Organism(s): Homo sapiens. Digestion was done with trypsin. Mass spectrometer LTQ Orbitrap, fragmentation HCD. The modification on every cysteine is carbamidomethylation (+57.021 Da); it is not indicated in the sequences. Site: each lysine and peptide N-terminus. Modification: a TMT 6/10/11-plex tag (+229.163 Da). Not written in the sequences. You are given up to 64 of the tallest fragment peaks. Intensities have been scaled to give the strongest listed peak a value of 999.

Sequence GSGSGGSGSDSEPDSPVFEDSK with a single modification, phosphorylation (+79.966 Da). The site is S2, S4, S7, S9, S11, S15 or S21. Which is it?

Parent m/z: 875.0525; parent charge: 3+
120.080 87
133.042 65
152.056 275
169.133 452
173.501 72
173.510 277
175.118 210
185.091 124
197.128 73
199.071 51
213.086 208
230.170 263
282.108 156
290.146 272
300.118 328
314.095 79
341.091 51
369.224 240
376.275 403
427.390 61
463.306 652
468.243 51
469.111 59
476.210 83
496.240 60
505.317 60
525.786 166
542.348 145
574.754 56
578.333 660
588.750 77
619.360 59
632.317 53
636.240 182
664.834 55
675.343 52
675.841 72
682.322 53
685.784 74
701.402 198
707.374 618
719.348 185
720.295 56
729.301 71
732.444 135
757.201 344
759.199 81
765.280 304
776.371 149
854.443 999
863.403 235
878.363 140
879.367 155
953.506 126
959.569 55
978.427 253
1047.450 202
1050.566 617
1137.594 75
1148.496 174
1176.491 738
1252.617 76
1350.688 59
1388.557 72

S11 fits b9 at 863.403 and b10 at 978.427; the alternative, S9, fails to. Placement on S11 fits b7 at 719.348, b9 at 863.403 and b10 at 978.427; placement on S7 does not. Placement on S11 fits y10++ at 675.343, y8 at 1137.594 and y9 at 1252.617; placement on S15 does not. site: S11 | peptide: GSGSGGSGSDS[+79.9663]EPDSPVFEDSK.

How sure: 0.99
Peaks accounted for: 120.08: imm(F), 169.13: PV-CO internal, 185.09: SP internal, 197.13: PV internal, 213.09: PD internal, 230.17: whole tag, 282.11: PDS-H2O internal, 300.12: PDS internal, 376.28: y1, 463.31: y2, 496.24: PDSPV internal, 525.79: y7++, 578.33: y3, 632.32: b6, 675.34: y10++, 675.84: y10++ 13C, 707.37: y4, 719.35: b7, 776.37: b8, 854.44: y5, 863.40: b9, 953.51: y6, 978.43: b10, 1047.45: b11-H3PO4, 1050.57: y7, 1137.59: y8, 1176.49: b12-H3PO4, 1252.62: y9